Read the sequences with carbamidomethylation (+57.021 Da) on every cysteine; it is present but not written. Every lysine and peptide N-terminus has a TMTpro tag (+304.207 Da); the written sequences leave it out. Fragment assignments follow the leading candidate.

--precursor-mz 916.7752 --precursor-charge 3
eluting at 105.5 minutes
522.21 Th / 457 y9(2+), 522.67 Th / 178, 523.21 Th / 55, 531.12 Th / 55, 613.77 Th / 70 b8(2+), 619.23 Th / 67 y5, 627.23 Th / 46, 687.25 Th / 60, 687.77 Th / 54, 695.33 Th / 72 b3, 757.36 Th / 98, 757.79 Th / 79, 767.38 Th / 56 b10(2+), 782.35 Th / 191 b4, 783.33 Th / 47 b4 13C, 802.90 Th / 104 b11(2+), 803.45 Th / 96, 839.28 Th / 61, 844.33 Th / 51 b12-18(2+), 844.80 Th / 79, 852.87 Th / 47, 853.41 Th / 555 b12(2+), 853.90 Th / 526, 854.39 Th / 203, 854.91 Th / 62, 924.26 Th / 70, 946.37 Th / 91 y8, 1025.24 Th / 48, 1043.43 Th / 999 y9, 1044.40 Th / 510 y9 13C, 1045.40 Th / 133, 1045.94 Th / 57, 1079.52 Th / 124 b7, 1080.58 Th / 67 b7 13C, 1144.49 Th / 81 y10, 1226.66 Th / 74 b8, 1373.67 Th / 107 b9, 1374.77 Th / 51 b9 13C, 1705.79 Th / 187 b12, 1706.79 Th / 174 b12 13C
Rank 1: YNLSPSIFFCATPPDDGNLCR (90%)
Monoisotopic mass: 2747.3008 Da
Precursor mass error: +1.1 ppm
Share of listed intensity explained: 67%
Cleavages seen: 10 of 20
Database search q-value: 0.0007
Source protein: Sorbitol dehydrogenase (SORD, F6XVN0)
Location: 111-131
Species: Macaca mulatta

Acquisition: Origin (species): Macaca mulatta. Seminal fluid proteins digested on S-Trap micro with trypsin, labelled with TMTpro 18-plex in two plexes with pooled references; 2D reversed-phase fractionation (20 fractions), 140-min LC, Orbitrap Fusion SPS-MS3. Sample conditions: run type: fraction series; material: seminal fluid; mixed conditions: pre-THC, moderate THC, heavy THC and post-discontinuation samples plus pooled reference. The proteins were cleaved with trypsin. MS/MS acquired on Orbitrap Fusion. Fragments were measured at unit resolution, so match them within 0.5 m/z.